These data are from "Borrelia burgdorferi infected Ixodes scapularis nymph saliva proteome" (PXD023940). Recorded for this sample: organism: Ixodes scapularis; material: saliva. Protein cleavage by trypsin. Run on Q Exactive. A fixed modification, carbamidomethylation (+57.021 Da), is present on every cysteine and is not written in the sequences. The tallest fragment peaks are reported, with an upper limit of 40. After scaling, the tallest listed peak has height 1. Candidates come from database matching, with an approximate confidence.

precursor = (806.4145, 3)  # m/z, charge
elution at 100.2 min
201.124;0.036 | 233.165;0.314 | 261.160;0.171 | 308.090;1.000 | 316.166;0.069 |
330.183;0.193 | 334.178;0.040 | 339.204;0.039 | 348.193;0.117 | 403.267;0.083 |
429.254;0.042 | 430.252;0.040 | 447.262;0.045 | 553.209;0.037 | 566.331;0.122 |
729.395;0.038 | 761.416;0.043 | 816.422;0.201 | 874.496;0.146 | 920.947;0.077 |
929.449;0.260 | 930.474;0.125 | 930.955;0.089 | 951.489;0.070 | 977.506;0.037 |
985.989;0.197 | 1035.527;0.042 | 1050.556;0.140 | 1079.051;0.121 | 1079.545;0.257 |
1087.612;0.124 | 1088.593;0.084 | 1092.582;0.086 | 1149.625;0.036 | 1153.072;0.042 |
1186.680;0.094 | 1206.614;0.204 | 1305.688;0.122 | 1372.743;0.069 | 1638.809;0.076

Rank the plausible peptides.
IFSVLGYSNMVNYISYYKQK
How sure: almost certain, 99%
Also possible: -

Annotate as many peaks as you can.
internal IS (201.124), a2 (233.165), b2 (261.160), internal FSV-18 (316.166), b3-18 (330.183), internal FSV (334.178), b3 (348.193), y3 (403.267), b4-18 (429.254), b4 (447.262), y4 (566.331), y5 (729.395), y6 (816.422), y15^2+ (929.449), y16^2+ (985.989), y17^2+ (1035.527), y18^2+ (1079.051), y18^2+ 13C (1079.545), y8 (1092.582), y9 (1206.614), y10 (1305.688)

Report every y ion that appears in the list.
y3, y4, y5, y6, y8, y9, y10, y15, y16, y17 and y18.

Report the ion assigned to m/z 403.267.
The m/z 403.267 peak is y3, meaning the last 3 residues (KQK), charge 1+.